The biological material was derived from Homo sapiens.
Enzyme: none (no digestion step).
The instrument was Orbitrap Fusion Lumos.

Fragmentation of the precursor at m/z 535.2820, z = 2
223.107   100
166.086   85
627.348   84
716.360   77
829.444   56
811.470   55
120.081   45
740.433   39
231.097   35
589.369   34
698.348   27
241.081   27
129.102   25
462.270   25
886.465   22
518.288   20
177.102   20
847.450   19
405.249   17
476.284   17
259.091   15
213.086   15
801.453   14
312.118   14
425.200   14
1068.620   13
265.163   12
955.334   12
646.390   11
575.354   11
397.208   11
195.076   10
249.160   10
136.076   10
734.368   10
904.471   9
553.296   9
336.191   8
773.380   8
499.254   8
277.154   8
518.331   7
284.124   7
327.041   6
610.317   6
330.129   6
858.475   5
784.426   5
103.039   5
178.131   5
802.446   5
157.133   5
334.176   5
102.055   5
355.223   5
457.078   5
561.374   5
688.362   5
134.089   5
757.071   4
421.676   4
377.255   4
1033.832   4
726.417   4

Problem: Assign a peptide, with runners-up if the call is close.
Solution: EEALKYIGF
Chance of being right: 0.99

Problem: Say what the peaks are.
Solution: 102.055 = a(1), 120.081 = Imm-F, 136.076 = Imm-Y, 166.086 = y(1), 223.107 = y(2), 231.097 = a(2), 241.081 = b(2)-H2O, 259.091 = b(2), 277.154 = b(5)-H2O(2+), 312.118 = b(3)-H2O, 330.129 = b(3), 334.176 = YIG internal, 336.191 = y(3), 405.249 = LKY internal, 425.200 = b(4)-H2O, 462.270 = KYIG internal, 476.284 = ALKY internal, 499.254 = y(4), 518.331 = LKYI internal, 553.296 = b(5)-H2O, 610.317 = y(5)-NH3, 627.348 = y(5), 716.360 = b(6)-H2O, 734.368 = b(6), 740.433 = y(6), 811.470 = y(7), 829.444 = b(7)-H2O, 847.450 = b(7), 886.465 = b(8)-H2O, 904.471 = b(8)

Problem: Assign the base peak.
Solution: m/z 223.107 corresponds to y(2), i.e. the last 2 residues (GF), charge 1+.

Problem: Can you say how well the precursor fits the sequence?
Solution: A theoretical m/z of 535.2819 puts the error at +0.3 ppm.

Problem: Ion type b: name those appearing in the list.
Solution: b2, b3, b6, b7 and b8.